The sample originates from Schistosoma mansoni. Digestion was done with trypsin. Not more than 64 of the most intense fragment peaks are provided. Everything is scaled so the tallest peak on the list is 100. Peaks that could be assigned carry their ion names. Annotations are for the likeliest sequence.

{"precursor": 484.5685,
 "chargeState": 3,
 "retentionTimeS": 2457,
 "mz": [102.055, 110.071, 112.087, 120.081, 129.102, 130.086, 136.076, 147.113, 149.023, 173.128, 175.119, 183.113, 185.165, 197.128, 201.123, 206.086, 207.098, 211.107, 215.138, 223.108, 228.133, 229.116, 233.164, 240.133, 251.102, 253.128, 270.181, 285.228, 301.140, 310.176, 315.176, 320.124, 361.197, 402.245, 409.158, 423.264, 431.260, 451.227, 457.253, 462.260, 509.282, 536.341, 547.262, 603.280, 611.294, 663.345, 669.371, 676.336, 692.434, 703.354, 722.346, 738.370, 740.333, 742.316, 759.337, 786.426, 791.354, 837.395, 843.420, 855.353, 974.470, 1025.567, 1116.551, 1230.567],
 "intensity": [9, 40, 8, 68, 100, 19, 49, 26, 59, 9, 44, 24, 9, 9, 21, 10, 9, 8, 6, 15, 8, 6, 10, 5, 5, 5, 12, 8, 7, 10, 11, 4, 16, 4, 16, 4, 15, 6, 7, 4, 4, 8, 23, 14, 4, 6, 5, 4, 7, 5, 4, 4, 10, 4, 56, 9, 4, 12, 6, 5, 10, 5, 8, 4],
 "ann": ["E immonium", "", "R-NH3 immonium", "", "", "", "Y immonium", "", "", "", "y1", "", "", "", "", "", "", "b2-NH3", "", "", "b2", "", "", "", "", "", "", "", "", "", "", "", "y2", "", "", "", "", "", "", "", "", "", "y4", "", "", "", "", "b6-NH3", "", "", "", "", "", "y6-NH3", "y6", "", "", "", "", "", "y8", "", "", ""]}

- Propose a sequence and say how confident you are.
  1) LNSYSKPDGEWR [firm]

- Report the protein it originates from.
  Single-strand binding protein (A0A3Q0KRK1), residues 112 to 123.

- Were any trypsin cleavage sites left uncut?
  It has none.

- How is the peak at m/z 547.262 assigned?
  At m/z 547.262 the ion is y4, which denotes the last 4 residues (GEWR), charge 1+.

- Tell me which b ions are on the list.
  b2.